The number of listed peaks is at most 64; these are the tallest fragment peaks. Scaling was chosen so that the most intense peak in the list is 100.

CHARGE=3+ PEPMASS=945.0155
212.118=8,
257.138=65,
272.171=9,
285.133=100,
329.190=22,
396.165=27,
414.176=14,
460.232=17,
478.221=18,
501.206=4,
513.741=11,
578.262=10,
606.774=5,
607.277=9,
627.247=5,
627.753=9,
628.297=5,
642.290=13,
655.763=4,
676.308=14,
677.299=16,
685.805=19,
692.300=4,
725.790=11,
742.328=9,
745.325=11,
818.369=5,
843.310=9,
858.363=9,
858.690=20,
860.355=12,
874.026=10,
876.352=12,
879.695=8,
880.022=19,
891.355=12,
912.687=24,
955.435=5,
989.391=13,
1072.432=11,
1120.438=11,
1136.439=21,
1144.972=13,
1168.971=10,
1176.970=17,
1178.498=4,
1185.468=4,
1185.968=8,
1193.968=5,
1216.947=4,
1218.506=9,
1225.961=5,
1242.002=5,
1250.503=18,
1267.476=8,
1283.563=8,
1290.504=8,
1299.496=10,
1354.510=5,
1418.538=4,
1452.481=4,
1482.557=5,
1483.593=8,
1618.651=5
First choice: HFESTGRAS(ph)AEGASMM(ox)EDS(ph)SEMGPR
Estimated probability: 0.70
Alternative assignments: HFEST(ph)GRASAEGASMM(ox)EDS(ph)SEMGPR (prob. 0.15); HFES(ph)TGRASAEGASMM(ox)EDS(ph)SEMGPR (prob. 0.05)
Localization is not certain.
Annotated peaks for the leading candidate:
m/z 285.133: b2
m/z 257.138: a2
m/z 396.165: b3-H2O
m/z 329.190: y3
m/z 1136.439: y10-H3PO4
m/z 685.805: b14-H3PO4++
m/z 478.221: b9-H3PO4++
m/z 460.232: y4
m/z 676.308: y6
m/z 414.176: b3
m/z 989.391: y9-H3PO4
m/z 642.290: b13-H3PO4++
m/z 860.355: y8-H3PO4
m/z 745.325: y7-H3PO4
m/z 725.790: b14-H2O++
m/z 513.741: b10-H3PO4++
m/z 578.262: b11-H3PO4++
m/z 1299.496: y24-H3PO4++
m/z 843.310: y7
m/z 272.171: y2
m/z 1267.476: y11-H3PO4
m/z 1283.563: b13-H3PO4
m/z 627.247: b11++
m/z 1482.557: y14-H3PO4
m/z 1354.510: y12-H3PO4
m/z 606.774: b12-H3PO4++
m/z 955.435: b9-H3PO4
m/z 1225.961: y23-H3PO4++
m/z 1452.481: y12
m/z 501.206: b4
m/z 655.763: b12++

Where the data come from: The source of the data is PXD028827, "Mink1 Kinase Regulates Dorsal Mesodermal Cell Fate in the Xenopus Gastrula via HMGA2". Species sampled: Xenopus tropicalis. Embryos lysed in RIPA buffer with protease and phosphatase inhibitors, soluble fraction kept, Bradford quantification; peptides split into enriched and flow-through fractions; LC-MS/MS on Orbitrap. The sample: material: whole embryo lysate, soluble fraction; genotype: mink1 crispant; treatment: Cas9 with mink1 sgRNA injection; time: stage 10. These spectra were measured on LTQ Orbitrap Elite.